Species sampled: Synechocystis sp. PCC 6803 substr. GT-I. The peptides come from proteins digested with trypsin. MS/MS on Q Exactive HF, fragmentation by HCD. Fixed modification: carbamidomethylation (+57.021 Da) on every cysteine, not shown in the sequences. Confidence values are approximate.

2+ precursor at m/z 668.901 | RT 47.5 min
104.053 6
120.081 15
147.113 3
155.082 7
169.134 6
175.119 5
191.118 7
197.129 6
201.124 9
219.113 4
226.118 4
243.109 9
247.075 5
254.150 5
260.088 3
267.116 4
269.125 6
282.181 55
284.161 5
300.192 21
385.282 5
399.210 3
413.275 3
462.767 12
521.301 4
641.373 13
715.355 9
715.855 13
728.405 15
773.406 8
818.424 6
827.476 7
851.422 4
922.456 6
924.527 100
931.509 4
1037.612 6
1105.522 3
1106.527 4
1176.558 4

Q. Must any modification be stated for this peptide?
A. No modifications to list.

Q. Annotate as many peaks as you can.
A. 175.119: y1, 641.373: y6, 728.405: y7, 827.476: y8, 924.527: y9, 462.767: y9(2+), 1037.612: y10, 201.124: b2, 300.192: b3, 413.275: b4, 282.181: b3-H2O, 385.282: a4, 169.134: PV-CO internal, 197.129: PV internal, 284.161: PVS internal

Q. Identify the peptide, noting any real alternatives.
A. LSVLPVSPAIANR (confidence 99%)

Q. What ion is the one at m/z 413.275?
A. m/z 413.275: b4, the first 4 residues (LSVL), charge 1+.

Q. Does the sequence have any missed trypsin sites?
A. Missed sites: 0.

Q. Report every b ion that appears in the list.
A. b2, b3 and b4.

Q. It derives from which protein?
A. Tymocyte protein cThy28kD (slr1468, P74153), residues 132 to 144.